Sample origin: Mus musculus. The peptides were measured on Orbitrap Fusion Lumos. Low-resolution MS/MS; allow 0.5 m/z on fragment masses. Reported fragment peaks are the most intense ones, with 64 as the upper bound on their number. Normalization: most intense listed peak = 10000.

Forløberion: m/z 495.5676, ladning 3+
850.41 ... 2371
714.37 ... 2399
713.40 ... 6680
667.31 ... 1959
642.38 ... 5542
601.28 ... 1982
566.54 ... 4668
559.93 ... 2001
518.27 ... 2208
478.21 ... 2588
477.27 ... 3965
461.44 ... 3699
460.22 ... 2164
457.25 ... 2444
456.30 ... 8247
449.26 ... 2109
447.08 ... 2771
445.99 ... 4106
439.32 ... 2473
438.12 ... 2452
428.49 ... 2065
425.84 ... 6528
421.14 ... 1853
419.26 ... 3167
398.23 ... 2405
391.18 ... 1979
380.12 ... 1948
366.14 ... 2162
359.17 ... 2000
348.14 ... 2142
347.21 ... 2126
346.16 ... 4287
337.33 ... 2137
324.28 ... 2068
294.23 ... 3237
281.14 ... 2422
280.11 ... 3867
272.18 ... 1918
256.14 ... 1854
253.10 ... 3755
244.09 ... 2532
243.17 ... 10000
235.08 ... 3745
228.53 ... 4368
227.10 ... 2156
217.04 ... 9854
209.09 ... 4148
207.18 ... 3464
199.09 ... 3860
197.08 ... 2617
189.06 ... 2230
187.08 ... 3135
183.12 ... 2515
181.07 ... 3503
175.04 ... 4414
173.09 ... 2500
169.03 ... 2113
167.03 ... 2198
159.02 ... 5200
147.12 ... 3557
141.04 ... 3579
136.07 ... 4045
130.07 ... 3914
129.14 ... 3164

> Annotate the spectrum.
y1	175.04
y3	359.17
y4	456.30
y6	642.38
y7	713.40
y8	850.41
y8++	425.84
y9++	461.44
y10++	518.27
y11++	566.54
b2	187.08
y4-NH3	439.32
b2-H2O	169.03
b3-H3PO4	256.14
a2	159.02
y4 M+1	457.25

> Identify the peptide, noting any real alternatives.
GES(ph)PLAHAGEPALR 0.99

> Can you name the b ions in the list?
b2.

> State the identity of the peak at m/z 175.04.
m/z 175.04 is identified as y1, representing the last residue (R), charge 1+.

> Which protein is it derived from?
Serine-rich coiled-coil domain-containing protein 1 (Ccser1, Q8C0C4), residues 373 to 386.

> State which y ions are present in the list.
y1, y3, y4, y6, y7, y8, y9, y10 and y11.